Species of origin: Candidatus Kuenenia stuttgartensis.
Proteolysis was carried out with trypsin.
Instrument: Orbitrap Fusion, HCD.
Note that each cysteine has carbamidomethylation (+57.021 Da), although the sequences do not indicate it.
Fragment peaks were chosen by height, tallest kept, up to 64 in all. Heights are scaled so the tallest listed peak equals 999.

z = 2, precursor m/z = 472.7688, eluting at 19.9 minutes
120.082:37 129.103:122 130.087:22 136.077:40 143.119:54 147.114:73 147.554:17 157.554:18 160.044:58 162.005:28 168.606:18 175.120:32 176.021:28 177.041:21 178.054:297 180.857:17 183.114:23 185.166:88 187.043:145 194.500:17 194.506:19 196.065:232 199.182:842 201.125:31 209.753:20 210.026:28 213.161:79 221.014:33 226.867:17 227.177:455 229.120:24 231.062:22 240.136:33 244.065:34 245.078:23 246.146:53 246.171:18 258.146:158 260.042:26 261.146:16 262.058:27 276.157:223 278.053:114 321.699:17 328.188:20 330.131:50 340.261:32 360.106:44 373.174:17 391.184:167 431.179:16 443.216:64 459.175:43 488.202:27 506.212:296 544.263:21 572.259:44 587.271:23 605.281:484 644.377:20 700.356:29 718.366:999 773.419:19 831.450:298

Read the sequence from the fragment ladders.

Precursor at m/z 472.7688 and 2+, hence neutral mass 943.523 Da.

Reading the y ions from the C-terminus, with water plus a proton (19.018) as the start:
y1 147.114: +128.096 = K
y2 276.157: +129.043 = E
y3 391.184: +115.027 = D
y4 506.212: +115.028 = D
y5 605.281: +99.069 = V
y6 718.366: +113.085 = L/I
y7 831.450: +113.084 = L/I
MH+ - last y ion: 113.08 = L/I

b ions read from the N-terminal end; the starting point is a proton (1.007):
b2 227.177: +226.170 = perhaps L/I + L/I
b3 340.261: +113.084 = L/I

matched_peptide = ILIVDDEK; calculated_mass = 943.523 Da. These steps cannot tell L from I.

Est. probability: 0.99
Interpreted peaks: 129.103 is y1-H2O, 130.087 is y1-NH3, 147.114 is y1, 185.166 is internal-IV-CO, 199.182 is a2, 213.161 is internal-IV, 227.177 is b2, 231.062 is internal-DD, 245.078 is internal-DE, 258.146 is y2-H2O, 276.157 is y2, 328.188 is internal-IVD, 330.131 is internal-VDD, 340.261 is b3, 360.106 is internal-DDE, 373.174 is y3-H2O, 391.184 is y3, 443.216 is internal-IVDD, 459.175 is internal-VDDE, 488.202 is y4-H2O, 506.212 is y4, 587.271 is y5-H2O, 605.281 is y5, 700.356 is y6-H2O, 718.366 is y6, 831.450 is y7